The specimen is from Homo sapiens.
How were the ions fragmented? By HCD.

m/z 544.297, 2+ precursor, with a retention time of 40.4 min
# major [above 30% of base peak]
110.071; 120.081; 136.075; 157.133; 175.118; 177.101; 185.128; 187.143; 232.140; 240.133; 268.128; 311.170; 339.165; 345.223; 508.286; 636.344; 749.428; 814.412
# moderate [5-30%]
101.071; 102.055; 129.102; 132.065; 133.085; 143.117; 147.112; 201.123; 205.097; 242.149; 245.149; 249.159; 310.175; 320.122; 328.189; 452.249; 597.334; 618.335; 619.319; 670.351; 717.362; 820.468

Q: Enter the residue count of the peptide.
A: Residues: 10.

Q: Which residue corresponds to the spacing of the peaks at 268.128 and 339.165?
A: Spacing 71.037 -> alanine (A), residue mass 71.037.

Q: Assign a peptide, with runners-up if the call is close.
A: (pyro)-QGVALQYLGR
Conf.: 99%

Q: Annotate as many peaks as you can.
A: y1 175.118 | y2 232.140 | y3 345.223 | y4 508.286 | y5 636.344 | y6 749.428 | y7 820.468 | b3 268.128 | b4 339.165 | b5 452.249 | y5-NH3 619.319 | a3 240.133 | a4 311.170 | internal-AL-CO 157.133 | internal-AL 185.128 | internal-LQ 242.149 | imm Q 101.071 | imm Y 136.075

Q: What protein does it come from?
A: Tetratricopeptide repeat protein 28 (TTC28, Q96AY4), residues 132 to 141.

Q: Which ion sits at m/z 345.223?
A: The ion observed at m/z 345.223 is y3. It represents the last 3 residues (LGR), charge 1+.